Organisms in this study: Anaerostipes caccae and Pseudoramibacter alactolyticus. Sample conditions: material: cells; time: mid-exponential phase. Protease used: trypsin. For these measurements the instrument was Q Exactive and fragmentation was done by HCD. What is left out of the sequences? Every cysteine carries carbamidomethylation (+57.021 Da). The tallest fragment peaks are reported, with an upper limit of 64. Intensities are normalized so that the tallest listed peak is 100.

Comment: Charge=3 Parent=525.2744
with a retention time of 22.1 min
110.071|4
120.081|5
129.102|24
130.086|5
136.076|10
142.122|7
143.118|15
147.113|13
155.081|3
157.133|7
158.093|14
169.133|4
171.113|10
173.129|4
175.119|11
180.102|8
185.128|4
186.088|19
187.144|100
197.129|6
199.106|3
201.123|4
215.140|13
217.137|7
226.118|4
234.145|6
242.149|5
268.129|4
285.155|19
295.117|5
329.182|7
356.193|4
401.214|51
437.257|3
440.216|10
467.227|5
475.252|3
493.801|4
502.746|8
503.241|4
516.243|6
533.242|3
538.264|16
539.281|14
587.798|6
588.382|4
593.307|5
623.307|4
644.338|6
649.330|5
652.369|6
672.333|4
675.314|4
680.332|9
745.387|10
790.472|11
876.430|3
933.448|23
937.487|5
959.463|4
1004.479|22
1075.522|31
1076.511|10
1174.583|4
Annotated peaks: y1 +R 175.119 | y3 +PE 401.214 | y4 +D 516.243 | y5 +K 644.338 | y6 +T 745.387 | y7 +M 876.430 | y8 +G 933.448 | y8 2+ 467.227 | y9 +A 1004.479 | y9 2+ 502.746 | y10 +A 1075.522 | y10 2+ 538.264 | y11 +V 1174.583 | y11 2+ 587.798 | y13 2+ +NA 680.332 | b2 +TI 215.140 | b3 +N 329.182 | y1-NH3 158.093 | b2-H2O 197.129 | a2 187.144 | internal-AV-CO 143.118 | internal-AV 171.113 | internal-NA 186.088 | internal-AVA 242.149 | internal-NAV 285.155 | internal-NAVA 356.193
Leading candidate: TINAVAAGMTKDPER
Posterior probability: 99%
Modified residues: none
Calculated monoisotopic mass: 1572.7930 Da
Intensity explained: 64%
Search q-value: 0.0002
Measured neutral mass: 1572.801 Da
Order taken from the database: T1-I2, P13-E14